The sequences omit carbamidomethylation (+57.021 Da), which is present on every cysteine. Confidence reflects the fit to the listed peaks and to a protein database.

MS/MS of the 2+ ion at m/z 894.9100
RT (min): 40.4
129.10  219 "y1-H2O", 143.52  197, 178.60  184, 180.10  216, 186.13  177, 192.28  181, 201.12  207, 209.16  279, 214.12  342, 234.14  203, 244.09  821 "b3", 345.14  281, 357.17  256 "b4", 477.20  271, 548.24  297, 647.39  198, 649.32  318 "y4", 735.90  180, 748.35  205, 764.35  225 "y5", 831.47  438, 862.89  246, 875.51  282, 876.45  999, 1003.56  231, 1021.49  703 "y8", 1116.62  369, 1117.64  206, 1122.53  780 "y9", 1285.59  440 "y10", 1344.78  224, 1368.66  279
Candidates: {"GADIM[Oxidation]YTGTVDCWRK": 0.99}
Formula: C76H117N21O25S2; Calculated mass: 1787.7971 Da; Precursor error: +4.7 ppm; Explained intensity: 36%; Precursor neutral mass: 1787.805 Da

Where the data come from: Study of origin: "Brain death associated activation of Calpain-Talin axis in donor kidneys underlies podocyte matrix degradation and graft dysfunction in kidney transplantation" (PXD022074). Organism: Homo sapiens. Sample conditions: run type: fraction series; material: kidney cortex biopsy, pooled; fraction: gel slice 17. Digestion of the proteins employed trypsin. Mass spectrometer used: Q Exactive HF.